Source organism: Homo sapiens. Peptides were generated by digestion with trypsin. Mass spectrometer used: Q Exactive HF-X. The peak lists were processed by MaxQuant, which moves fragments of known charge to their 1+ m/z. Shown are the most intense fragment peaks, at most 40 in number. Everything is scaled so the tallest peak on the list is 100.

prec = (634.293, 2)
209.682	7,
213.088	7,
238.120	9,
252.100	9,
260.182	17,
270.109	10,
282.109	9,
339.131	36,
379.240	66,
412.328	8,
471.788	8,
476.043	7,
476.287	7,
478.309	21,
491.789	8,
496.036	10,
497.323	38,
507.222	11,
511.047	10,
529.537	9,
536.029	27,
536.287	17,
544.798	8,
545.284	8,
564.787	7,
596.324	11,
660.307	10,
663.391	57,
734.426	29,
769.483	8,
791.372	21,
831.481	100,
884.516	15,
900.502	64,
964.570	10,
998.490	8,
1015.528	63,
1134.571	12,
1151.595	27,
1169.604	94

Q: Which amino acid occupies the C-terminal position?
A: R (arginine).

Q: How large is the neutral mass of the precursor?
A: 1266.571 Da [(m/z − 1.00728) × 2].

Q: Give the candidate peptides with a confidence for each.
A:
1) GPDS(ph)PAGQVPTR(+6) (99%)

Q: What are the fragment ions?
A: 831.481 y(8), 379.240 y(3), 900.502 y(9)-98, 1015.528 y(10)-98, 663.391 y(6), 339.131 b(4)-98, 734.426 y(7), 791.372 b(9)-98, 478.309 y(4), 507.222 b(6)-98, 270.109 b(3), 252.100 b(3)-18, 998.490 y(9), 213.088 PD internal